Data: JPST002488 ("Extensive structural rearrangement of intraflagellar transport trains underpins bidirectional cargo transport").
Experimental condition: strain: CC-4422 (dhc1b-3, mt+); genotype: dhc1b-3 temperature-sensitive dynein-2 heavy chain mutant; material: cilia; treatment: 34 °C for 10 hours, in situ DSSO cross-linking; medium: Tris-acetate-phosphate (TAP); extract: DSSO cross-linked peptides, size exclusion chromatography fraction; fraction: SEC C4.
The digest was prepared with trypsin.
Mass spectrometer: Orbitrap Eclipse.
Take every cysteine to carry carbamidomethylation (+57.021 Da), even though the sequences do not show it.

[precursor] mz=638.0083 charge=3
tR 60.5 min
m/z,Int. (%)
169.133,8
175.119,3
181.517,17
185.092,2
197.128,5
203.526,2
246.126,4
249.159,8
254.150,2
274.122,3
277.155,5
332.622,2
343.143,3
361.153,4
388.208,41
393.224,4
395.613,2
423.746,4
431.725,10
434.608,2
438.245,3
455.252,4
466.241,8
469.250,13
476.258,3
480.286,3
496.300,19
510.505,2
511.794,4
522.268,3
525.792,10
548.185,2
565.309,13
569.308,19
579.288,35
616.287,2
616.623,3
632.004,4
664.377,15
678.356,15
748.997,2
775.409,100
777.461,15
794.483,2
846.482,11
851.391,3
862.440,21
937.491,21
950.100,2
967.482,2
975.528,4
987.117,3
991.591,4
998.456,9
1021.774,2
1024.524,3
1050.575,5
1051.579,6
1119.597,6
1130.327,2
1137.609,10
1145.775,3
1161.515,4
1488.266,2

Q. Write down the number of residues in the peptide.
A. 17 amino acid residues.

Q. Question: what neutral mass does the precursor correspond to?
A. 1911.003 Da, the result of (m/z minus 1.00728) times 3.

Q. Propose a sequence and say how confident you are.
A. TNLHVVLCLSPVGEAFR (almost certain)

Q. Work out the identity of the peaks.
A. int PV-CO at 169.133; y1 at 175.119; int SP at 185.092; int PV at 197.128; int LC-CO at 246.126; int PVG at 254.150; int LC at 274.122; int CLS-H2O at 343.143; int CLS at 361.153; y7 2+ at 388.208; y3 at 393.224; y8 2+ at 431.725; a4 at 438.245; b4 at 466.241; b8 2+ at 469.250; y4 at 522.268; b9 2+ at 525.792; b5 at 565.309; b10 2+ at 569.308; y5 at 579.288; prec-H2O 3+ at 632.004; b6 at 664.377; y6 at 678.356; y7 at 775.409; b7 at 777.461; y8 at 862.440; b8 at 937.491; y9 at 975.528; b9 at 1050.575; b9 isotope at 1051.579; b10-H2O at 1119.597; b10 at 1137.609

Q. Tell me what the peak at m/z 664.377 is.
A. Ion b6 is the peak at m/z 664.377: the first 6 residues (TNLHVV), charge 1+.

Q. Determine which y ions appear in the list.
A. y1, y3, y4, y5, y6, y7, y8 and y9.

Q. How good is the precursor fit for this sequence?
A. The calculated value is m/z 638.0085, and the resulting error is -0.3 ppm.